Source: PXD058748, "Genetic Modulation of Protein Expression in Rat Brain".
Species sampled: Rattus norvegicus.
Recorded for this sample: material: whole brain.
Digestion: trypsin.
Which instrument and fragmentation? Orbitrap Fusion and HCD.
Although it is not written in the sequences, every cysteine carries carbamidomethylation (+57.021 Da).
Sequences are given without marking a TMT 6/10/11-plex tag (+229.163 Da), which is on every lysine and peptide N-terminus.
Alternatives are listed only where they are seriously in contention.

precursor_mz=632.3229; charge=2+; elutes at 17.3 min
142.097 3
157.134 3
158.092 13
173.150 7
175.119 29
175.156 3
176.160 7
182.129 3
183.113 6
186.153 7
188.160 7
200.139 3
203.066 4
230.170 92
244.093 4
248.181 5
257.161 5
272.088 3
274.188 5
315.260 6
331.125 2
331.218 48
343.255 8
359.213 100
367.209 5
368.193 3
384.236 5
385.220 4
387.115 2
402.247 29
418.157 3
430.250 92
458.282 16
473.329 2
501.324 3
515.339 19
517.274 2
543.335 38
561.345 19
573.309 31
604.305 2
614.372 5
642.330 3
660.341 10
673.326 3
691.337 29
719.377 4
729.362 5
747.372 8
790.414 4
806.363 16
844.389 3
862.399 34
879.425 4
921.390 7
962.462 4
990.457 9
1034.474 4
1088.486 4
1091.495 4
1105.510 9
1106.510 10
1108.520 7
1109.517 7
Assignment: LDDSSDQVR (0.99)
Modifications: only the fixed ones
Formula: C48[13C]4H87N14[15N]O21
Calculated mass: 1262.6305 Da
Precursor error: +0.6 ppm
Explained intensity: 46%
Backbone bonds with an ion: 8 of 8
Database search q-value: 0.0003
Source protein: Ankyrin-3 (Ank3, O70511)
Position in protein: 2472-2480
Precursor neutral mass: 1262.631 Da
Residues whose order the peaks leave open: none
Ion assignments: 158.092 = y1-NH3 | 175.119 = y1 | 230.170 = cleaved tag | 257.161 = y2-NH3 | 274.188 = y2 | 315.260 = a1 | 331.125 = internal SDQ | 343.255 = b1 | 384.236 = y3-H2O | 385.220 = y3-NH3 | 402.247 = y3 | 418.157 = internal SSDQ | 458.282 = b2 | 517.274 = y4 | 573.309 = b3 | 604.305 = y5 | 642.330 = b4-H2O | 660.341 = b4 | 673.326 = y6-H2O | 691.337 = y6 | 719.377 = a5 | 729.362 = b5-H2O | 747.372 = b5 | 806.363 = y7 | 844.389 = b6-H2O | 862.399 = b6 | 921.390 = y8 | 962.462 = a7 | 990.457 = b7